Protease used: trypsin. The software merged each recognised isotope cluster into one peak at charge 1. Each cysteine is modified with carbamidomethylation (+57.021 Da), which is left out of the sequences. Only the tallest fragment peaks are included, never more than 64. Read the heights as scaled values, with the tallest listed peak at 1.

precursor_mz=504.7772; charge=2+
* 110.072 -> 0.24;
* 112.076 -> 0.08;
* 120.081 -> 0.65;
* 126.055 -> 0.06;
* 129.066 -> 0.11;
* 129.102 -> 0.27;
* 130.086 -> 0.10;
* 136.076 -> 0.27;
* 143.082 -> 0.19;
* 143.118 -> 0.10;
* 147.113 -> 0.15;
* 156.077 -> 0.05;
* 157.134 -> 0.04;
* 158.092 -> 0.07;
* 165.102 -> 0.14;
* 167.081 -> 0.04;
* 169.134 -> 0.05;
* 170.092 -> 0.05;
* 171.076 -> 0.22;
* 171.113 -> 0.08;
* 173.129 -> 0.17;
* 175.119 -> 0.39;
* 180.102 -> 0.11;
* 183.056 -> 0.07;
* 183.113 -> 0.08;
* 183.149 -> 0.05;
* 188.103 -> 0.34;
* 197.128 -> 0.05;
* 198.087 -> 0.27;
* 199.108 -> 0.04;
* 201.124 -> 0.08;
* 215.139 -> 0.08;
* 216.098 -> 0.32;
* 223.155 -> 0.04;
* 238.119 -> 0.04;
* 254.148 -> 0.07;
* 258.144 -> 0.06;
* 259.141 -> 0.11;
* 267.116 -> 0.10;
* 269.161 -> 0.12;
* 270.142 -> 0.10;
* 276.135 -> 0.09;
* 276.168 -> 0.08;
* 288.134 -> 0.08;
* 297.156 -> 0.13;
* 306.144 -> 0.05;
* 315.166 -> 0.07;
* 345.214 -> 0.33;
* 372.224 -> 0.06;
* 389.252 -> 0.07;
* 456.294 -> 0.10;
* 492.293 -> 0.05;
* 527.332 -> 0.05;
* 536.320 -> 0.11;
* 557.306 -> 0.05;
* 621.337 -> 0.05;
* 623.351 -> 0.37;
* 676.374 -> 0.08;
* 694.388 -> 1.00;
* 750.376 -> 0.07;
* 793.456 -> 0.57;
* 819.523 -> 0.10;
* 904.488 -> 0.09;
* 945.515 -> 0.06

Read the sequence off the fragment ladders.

The neutral mass calculated from the precursor m/z 504.7772 and charge 2+ is 1007.540 Da.

y series, C-terminal end first, starting from the mass of water plus a proton (19.018):
y1 175.119: +156.101 = R
y2 276.168: +101.049 = T
y3 389.252: +113.084 = L/I
y4 536.320: +147.068 = F
y5 623.351: +87.031 = S
y6 694.388: +71.037 = A
y7 793.456: +99.068 = V
From the last y ion to the whole peptide (MH+): 215.09 = a gap that may be N + T, or Q + S (this step gives no order)

b ions, from the N-terminus, starting at a proton (1.007):
b2 216.098: +215.091 = a gap that may be N + T, or Q + S (this step gives no order)
b3 315.166: +99.068 = V

From these steps alone: [215.091 Da]VASFLTR. L = Leu or Ile.

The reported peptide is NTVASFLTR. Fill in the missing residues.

Gap 215.091 -> NT (215.091)
Its calculated mass is 1007.540 Da, and the precursor gives 1007.540.

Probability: 99%
Matched peaks:
  175.119 y1
  276.168 y2
  389.252 y3
  536.320 y4
  623.351 y5
  694.388 y6
  793.456 y7
  216.098 b2
  315.166 b3
  158.092 y1-NH3
  259.141 y2-NH3
  372.224 y3-NH3
  676.374 y6-H2O
  198.087 b2-H2O
  297.156 b3-H2O
  188.103 a2
  143.118 int. VA-CO
  171.113 int. VA
  173.129 int. TV-CO
  183.113 int. TV-H2O
  197.128 int. LT-H2O
  201.124 int. TV
  215.139 int. LT
  258.144 int. VAS
  288.134 int. ASF-H2O
  306.144 int. ASF
  120.081 imm(F)